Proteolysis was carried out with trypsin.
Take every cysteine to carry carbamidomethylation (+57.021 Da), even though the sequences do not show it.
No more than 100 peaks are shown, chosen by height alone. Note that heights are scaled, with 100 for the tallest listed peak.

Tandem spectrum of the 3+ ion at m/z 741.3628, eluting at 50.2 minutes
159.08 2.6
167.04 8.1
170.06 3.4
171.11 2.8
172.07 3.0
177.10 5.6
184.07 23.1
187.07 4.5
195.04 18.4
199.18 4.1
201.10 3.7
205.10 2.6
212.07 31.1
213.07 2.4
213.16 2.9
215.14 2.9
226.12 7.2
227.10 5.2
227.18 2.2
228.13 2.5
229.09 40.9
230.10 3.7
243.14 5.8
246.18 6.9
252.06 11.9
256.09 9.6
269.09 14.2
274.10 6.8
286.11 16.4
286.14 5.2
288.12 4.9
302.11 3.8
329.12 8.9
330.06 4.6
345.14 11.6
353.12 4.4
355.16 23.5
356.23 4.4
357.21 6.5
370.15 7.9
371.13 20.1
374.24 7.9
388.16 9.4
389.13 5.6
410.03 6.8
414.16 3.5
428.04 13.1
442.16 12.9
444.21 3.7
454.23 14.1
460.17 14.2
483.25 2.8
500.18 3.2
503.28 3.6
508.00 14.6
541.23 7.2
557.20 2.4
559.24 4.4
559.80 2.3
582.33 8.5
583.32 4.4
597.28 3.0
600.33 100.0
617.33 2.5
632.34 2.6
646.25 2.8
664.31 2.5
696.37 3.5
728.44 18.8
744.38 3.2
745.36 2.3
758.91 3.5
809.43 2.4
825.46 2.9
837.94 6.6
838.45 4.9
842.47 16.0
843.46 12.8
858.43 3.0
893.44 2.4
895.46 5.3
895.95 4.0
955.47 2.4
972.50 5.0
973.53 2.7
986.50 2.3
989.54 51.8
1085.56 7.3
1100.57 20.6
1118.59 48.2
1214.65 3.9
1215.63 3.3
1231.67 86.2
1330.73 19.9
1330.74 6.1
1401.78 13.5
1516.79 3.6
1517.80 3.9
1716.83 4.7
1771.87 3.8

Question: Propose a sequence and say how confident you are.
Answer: NNGFDGTDAVLEFNKPEQVK
Match confidence: confident

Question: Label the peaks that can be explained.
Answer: y(2) 246.18, y(3) 374.24, y(4) 503.28, y(5) 600.33, y(6) 728.44, y(7) 842.47, y(8) 989.54, y(9) 1118.59, y(9) 2+ 559.80, y(10) 1231.67, y(11) 1330.73, y(12) 1401.78, y(13) 1516.79, y(13) 2+ 758.91, y(14) 2+ 809.43, y(15) 2+ 837.94, y(16) 2+ 895.46, b(2) 229.09, b(3) 286.11, y(3)-H2O 356.23, y(3)-NH3 357.21, y(4)-H2O 2+ 243.14, y(5)-H2O 582.33, y(9)-H2O 1100.57, y(10)-NH3 1214.65, y(16)-H2O 1771.87, b(2)-NH3 212.07, b(3)-NH3 269.09, a(2) 201.10, int(GT) 159.08, int(AV) 171.11, int(NG) 172.07, int(GF-CO) 177.10, int(DA) 187.07, int(GF) 205.10, int(VL) 213.16, int(PE) 227.10, int(QV) 228.13, int(DAV) 286.14, int(TDA) 288.12, int(GTDA) 345.14, int(PEQ) 355.16, int(PEQV) 454.23, int(KPEQ) 483.25, b(2)-NH3 isotope 213.07, b(2) isotope 230.10, y(13) isotope 1517.80

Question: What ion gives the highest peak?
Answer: m/z 600.33 represents y(5), namely the last 5 residues (PEQVK), charge 1+.

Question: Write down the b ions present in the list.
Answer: b2 and b3.

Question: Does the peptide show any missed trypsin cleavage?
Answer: None were missed.

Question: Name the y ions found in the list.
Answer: y2, y3, y4, y5, y6, y7, y8, y9, y10, y11, y12, y13, y14, y15 and y16.